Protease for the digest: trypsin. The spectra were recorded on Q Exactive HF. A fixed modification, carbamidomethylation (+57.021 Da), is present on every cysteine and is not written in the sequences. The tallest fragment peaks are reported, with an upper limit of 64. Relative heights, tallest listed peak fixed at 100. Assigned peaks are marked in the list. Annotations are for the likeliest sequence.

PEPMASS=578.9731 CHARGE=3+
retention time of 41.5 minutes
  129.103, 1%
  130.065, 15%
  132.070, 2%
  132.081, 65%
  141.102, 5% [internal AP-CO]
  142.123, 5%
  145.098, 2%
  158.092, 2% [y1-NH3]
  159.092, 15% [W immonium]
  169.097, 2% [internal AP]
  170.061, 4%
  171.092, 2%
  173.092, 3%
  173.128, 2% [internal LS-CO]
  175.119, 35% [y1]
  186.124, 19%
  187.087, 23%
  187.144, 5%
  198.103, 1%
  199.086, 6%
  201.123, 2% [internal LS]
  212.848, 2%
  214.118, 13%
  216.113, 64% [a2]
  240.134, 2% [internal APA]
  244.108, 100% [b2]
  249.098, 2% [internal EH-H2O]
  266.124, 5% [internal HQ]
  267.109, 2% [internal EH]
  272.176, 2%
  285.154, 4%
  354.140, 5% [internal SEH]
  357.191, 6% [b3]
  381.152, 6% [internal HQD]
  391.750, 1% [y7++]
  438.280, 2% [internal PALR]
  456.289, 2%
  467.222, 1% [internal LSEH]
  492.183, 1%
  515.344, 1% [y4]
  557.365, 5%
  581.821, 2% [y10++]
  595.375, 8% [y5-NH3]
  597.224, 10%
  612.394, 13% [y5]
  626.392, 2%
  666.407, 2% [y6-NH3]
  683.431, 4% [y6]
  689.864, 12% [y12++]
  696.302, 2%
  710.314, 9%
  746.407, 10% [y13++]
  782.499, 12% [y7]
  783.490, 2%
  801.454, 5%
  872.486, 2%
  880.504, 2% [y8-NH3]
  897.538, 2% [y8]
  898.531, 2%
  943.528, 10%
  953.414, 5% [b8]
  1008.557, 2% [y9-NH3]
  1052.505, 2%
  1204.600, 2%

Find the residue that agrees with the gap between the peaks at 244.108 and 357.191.
The spacing of 113.083 matches leucine or isoleucine (L/I), whose residue mass is 113.084.

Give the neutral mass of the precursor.
That works out to 1733.897 Da: (m/z − 1.00728) × 3.

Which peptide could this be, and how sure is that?
GWLSEHQDVAPALRR (99%)